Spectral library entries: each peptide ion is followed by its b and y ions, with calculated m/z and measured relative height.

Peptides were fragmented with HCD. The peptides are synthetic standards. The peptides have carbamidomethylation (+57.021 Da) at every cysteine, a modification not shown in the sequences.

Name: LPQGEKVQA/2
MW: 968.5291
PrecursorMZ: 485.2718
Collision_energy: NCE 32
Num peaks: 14
211.144 70 b_2
218.114 80 y_2
317.182 30 y_3
339.203 10 b_3
380.203 30 y_7^2+
396.224 40 b_4
428.730 999 y_8^2+
445.277 20 y_4
525.267 170 b_5
574.320 20 y_5
631.341 320 y_6
752.430 20 b_7
759.400 130 y_7
856.452 80 y_8

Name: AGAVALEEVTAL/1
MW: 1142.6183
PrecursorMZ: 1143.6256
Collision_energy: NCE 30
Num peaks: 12
129.066 30 b_2
200.103 180 b_3
203.139 30 y_2
299.171 689 b_4
304.187 60 y_3
370.208 999 b_5
483.293 639 b_6
612.335 649 b_7
741.378 929 b_8
840.446 220 b_9
941.494 90 b_10
1012.531 50 b_11

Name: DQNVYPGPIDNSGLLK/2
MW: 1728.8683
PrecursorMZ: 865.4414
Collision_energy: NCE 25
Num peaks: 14
147.113 53 y_1
244.093 79 b_2
260.197 53 y_2
358.136 237 b_3
457.204 473 b_4
555.811 53 y_11^2+
620.267 342 b_5
637.343 79 y_12^2+
807.928 53 y_15^2+
956.541 53 y_9
1013.563 53 y_10
1110.615 999 y_11
1273.679 289 y_12
1372.747 26 y_13

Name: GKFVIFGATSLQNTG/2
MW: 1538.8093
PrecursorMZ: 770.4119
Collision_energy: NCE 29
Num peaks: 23
177.087 539 y_2
186.124 490 b_2
291.130 490 y_3
333.192 410 b_3
419.188 350 y_4
432.261 989 b_4
532.273 150 y_5
545.345 999 b_5
619.305 50 y_6
625.351 70 b_12^2+
682.372 130 b_13^2+
692.413 609 b_6
732.896 250 b_14^2+
749.434 190 b_7
820.472 390 b_8
848.411 130 y_9
921.519 310 b_9
995.479 320 y_10
1008.551 280 b_10
1108.563 100 y_11
1121.635 410 b_11
1249.694 579 b_12
1363.737 100 b_13

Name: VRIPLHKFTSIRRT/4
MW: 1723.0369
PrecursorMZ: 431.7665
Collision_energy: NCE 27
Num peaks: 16
120.066 30 y_1
233.660 20 b_4^2+
256.177 10 b_2
336.870 10 y_8^3+
358.732 40 b_6^2+
369.261 70 b_3
382.556 150 y_9^3+
422.779 80 b_7^2+
432.268 999 y_3
440.754 200 y_7^2+
452.602 10 y_11^3+
490.296 10 y_12^3+
504.801 350 y_8^2+
573.331 110 y_9^2+
579.398 180 b_5
716.457 20 b_6

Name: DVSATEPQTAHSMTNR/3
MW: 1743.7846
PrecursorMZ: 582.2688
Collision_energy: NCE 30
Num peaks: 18
175.119 10 y_1
215.103 230 b_2
302.135 40 b_3
373.172 30 b_4
459.217 30 y_8^2+
523.246 20 y_9^2+
571.772 999 y_10^2+
608.282 100 y_5
636.294 60 y_11^2+
678.298 10 b_13^2+
686.817 250 y_12^2+
722.336 140 y_13^2+
745.341 100 y_6
765.852 490 y_14^2+
816.378 90 y_7
917.426 110 y_8
1045.484 30 y_9
1142.537 240 y_10

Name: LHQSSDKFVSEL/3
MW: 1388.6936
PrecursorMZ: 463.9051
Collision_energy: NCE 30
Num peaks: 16
132.102 999 y_1
251.150 749 b_2
348.177 20 y_3
379.209 220 b_3
398.701 40 b_7^2+
466.241 70 b_4
472.235 170 b_8^2+
521.769 110 b_9^2+
553.273 30 b_5
565.285 80 b_10^2+
629.807 40 b_11^2+
668.300 200 b_6
796.395 90 b_7
837.435 20 y_7
943.463 40 b_8
1042.532 20 b_9

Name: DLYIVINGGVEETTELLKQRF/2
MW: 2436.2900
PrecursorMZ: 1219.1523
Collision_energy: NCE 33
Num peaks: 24
229.118 230 b_2
322.187 60 y_2
392.182 999 b_3
450.246 120 y_3
505.266 639 b_4
578.341 130 y_4
604.334 340 b_5
691.425 80 y_5
717.418 40 b_6
775.415 10 y_13^2+
803.925 20 y_14^2+
860.947 60 y_15^2+
888.483 20 b_8
917.489 60 y_16^2+
933.552 30 y_7
967.023 50 y_17^2+
1023.565 30 y_18^2+
1034.599 40 y_8
1105.097 10 y_19^2+
1135.647 60 y_9
1264.690 40 y_10
1393.732 60 y_11
1549.822 20 y_13
1606.844 20 y_14

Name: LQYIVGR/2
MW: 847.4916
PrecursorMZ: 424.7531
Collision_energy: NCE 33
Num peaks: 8
175.119 210 y_1
232.140 90 y_2
242.150 210 b_2
331.209 200 y_3
405.213 30 b_3
444.293 260 y_4
607.356 999 y_5
735.415 130 y_6

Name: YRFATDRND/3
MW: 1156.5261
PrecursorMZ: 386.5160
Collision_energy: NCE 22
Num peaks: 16
134.045 110 y_1
234.124 80 b_3^2+
269.642 80 b_4^2+
310.635 210 y_5^2+
320.172 390 b_2
377.680 40 b_6^2+
404.189 180 y_3
455.730 60 b_7^2+
467.240 599 b_3
497.739 160 y_8^2+
512.752 220 b_8^2+
519.216 999 y_4
538.277 649 b_4
620.263 859 y_5
639.325 30 b_5
691.301 50 y_6

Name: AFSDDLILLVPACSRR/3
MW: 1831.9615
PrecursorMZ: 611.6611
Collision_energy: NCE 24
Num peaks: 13
219.113 200 b_2
306.145 30 b_3
373.690 20 y_6^2+
423.224 20 y_7^2+
479.766 40 y_8^2+
536.308 130 y_9^2+
592.850 140 y_10^2+
649.283 10 b_6
649.392 70 y_11^2+
706.906 80 y_12^2+
764.419 130 y_13^2+
807.935 999 y_14^2+
881.469 30 y_15^2+

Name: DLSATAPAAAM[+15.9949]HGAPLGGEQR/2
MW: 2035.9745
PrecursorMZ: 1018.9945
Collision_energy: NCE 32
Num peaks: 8
175.119 666 y_1
229.118 333 b_2
303.178 333 y_2
739.862 333 y_15^2+
756.400 999 y_7
884.458 999 y_9
1021.517 333 y_10
1478.717 333 y_15

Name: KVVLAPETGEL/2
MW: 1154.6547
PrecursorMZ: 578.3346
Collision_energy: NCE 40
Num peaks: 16
132.102 799 y_1
228.171 90 b_2
261.145 60 y_2
304.710 20 b_6^2+
318.166 40 y_3
327.239 260 b_3
419.214 90 y_4
440.323 250 b_4
511.360 999 b_5
608.413 50 b_6
645.309 270 y_6
716.346 40 y_7
737.456 150 b_7
838.503 40 b_8
895.525 90 b_9
1024.567 60 b_10

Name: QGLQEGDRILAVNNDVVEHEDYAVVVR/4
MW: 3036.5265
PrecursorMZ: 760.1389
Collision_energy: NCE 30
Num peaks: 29
175.119 473 y_1
186.087 368 b_2
274.187 53 y_2
299.171 789 b_3
373.256 210 y_3
472.324 263 y_4
543.361 263 y_5
544.280 999 y_9^2+
608.801 315 y_10^2+
658.336 526 y_11^2+
706.425 526 y_6
707.870 631 y_12^2+
765.383 421 y_13^2+
770.745 105 y_20^3+
812.408 105 b_15^2+
821.452 683 y_7
828.094 631 y_22^3+
871.109 631 y_23^3+
879.426 841 y_15^2+
913.795 631 y_24^3+
928.961 421 y_16^2+
950.494 946 y_8
951.489 683 y_25^3+
964.479 579 y_17^2+
970.497 158 y_26^3+
997.506 53 b_9
1087.553 683 y_9
1216.596 579 y_10
1315.664 315 y_11